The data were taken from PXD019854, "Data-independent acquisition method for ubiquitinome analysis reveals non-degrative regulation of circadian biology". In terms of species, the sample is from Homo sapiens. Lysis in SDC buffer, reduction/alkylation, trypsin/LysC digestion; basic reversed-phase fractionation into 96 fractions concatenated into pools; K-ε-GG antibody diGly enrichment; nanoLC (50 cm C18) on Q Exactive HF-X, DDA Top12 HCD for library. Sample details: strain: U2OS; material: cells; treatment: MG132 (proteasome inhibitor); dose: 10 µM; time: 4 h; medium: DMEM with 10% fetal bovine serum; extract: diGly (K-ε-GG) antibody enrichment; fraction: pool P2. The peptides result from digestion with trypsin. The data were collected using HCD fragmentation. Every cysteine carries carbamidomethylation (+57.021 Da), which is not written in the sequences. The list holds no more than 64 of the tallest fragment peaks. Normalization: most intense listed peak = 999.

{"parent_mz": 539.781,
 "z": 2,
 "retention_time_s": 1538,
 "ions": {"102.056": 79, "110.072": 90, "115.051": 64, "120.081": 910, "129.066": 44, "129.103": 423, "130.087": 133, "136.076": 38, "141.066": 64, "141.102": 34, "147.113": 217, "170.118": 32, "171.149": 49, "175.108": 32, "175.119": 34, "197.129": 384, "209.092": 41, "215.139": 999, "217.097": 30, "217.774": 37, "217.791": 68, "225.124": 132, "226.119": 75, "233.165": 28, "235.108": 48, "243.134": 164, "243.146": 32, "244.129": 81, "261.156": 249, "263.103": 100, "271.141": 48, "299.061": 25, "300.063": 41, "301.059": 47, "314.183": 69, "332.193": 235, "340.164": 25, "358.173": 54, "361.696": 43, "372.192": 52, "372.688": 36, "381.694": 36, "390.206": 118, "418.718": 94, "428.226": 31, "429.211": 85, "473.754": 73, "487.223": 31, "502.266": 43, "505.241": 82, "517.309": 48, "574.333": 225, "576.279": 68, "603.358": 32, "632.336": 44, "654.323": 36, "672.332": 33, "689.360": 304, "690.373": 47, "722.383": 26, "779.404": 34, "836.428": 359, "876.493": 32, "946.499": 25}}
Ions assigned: 147.113 y1; 261.156 y2; 332.193 y3; 574.333 y4; 689.360 y5; 836.428 y6; 418.718 y6(2+); 243.134 b2; 390.206 b3; 129.103 y1-H2O; 130.087 y1-NH3; 243.146 y2-H2O; 244.129 y2-NH3; 314.183 y3-H2O; 672.332 y5-NH3; 225.124 b2-H2O; 372.192 b3-H2O; 487.223 b4-H2O; 102.056 a1; 215.139 a2; 235.108 int. FD-CO; 263.103 int. FD; 358.173 int. DK[GG]; 428.226 int. K[GG]AN; 429.211 int. DK[GG]A; 505.241 int. FDK[GG]; 576.279 int. FDK[GG]A; 120.081 imm(F)
Best match: ELFDK[GG]ANK 0.99
Modifications: a diglycine remnant of ubiquitin on K5; Molecular formula: C47H75N13O16; Monoisotopic mass: 1077.5455 Da; Share of listed intensity explained: 74%; Cleavages seen: 6 of 7; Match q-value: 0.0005; From protein: Transmembrane protein 256 (TMEM256, Q8N2U0); Taxon: Homo sapiens; Precursor neutral mass: 1077.547 Da; Order not fixed by the main ion series: E1-L2